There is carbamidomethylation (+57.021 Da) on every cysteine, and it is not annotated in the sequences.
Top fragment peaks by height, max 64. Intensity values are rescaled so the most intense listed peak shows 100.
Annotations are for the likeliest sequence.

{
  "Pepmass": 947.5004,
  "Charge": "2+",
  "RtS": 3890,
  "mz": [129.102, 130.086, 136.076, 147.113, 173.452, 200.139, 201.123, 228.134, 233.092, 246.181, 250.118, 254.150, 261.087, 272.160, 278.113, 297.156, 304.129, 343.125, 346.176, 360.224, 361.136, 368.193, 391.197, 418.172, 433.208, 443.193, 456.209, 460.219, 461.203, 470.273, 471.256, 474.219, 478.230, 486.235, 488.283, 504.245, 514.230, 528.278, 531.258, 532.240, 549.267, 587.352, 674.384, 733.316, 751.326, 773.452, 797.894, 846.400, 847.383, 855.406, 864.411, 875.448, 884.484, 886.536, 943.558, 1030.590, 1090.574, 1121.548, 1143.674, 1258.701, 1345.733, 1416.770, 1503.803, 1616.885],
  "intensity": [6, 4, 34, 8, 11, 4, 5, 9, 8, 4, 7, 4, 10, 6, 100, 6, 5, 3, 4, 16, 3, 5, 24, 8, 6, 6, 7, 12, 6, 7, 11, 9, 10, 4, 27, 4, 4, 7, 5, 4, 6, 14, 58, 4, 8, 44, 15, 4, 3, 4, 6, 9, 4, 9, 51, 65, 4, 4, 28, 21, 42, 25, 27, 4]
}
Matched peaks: 147.113: y1 +K; 246.181: y2 +V; 360.224: y3 +N; 488.283: y4 +Q; 587.352: y5 +V; 674.384: y6 +S; 773.452: y7 +V; 886.536: y8 +I; 943.558: y9 +G; 1030.590: y10 +S; 1143.674: y11 +L; 1258.701: y12 +D; 1345.733: y13 +S; 1416.770: y14 +A; 1503.803: y15 +S; 1616.885: y16 +L; 278.113: b2 +YN; 391.197: b3 +L; 478.230: b4 +S; 549.267: b5 +A; 751.326: b7 +SD; 864.411: b8 +L; 1121.548: b11 +SGI; 129.102: y1-H2O; 130.086: y1-NH3; 470.273: y4-H2O; 471.256: y4-NH3; 261.087: b2-NH3; 460.219: b4-H2O; 461.203: b4-NH3; 531.258: b5-H2O; 532.240: b5-NH3; 733.316: b7-H2O; 846.400: b8-H2O; 847.383: b8-NH3; 250.118: a2; 200.139: int. NL-CO; 201.123: int. LS; 228.134: int. NL; 254.150: int. LSA-H2O; 272.160: int. LSA; 361.136: int. SASD; 136.076: Y immonium
Best candidate: YNLSASDLSGIVSVQNVK
Estimated confidence: high
Could also be: none found
Mods: none
Error: +1.0 ppm
Explained intensity: 85%
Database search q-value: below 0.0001
Source protein: Lipooligosaccharide nodulation factor exporter, NolG-like (SMUL_1712, A0AA86ANR0)
Position in protein: 191-208
Neutral mass: 1892.986 Da

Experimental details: The study's record names Sulfurospirillum multivorans and Sulfurospirillum cavolei NBRC 109482. Recorded for this sample: material: cells; extract: crude extract, short SDS gel cleanup. Cleaved with trypsin. Fragmentation by HCD; spectra measured on Orbitrap Fusion.